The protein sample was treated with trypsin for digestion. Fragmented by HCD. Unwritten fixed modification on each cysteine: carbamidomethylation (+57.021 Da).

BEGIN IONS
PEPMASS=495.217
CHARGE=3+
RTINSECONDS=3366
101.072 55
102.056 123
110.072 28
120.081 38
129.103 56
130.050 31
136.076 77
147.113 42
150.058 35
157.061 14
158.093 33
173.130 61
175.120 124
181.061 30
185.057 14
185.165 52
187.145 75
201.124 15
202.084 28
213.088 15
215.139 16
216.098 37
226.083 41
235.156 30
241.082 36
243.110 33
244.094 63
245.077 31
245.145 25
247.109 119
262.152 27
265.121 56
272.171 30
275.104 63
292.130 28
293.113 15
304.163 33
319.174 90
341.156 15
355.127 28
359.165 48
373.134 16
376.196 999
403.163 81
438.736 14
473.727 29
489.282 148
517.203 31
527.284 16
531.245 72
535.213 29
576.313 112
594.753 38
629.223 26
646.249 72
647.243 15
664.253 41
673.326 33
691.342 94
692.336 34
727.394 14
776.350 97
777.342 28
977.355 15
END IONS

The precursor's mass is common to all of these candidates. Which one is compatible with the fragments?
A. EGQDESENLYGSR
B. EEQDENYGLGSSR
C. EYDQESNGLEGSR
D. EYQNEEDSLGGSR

D; EYQNEEDSLGGSR.

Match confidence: 99%
Matched peaks:
101.072	Imm-Q
102.056	a(1)
136.076	Imm-Y
158.093	y(1)-NH3
173.130	int SL-CO
175.120	y(1)
201.124	int SL
202.084	int GGS
216.098	int NE-CO
226.083	int NE-H2O
243.110	int QN
244.094	int NE
245.077	int ED
245.145	y(5)(2+)
262.152	y(2)
265.121	a(2)
275.104	b(2)-H2O
292.130	int YQ
293.113	b(2)
319.174	y(3)
355.127	int NEE-H2O
359.165	y(4)-NH3
373.134	int NEE
376.196	y(4)
403.163	b(3)-H2O
489.282	y(5)
517.203	b(4)-H2O
535.213	b(4)
576.313	y(6)
646.249	b(5)-H2O
647.243	b(5)-NH3
664.253	b(5)
673.326	y(7)-H2O
691.342	y(7)
977.355	b(8)-H2O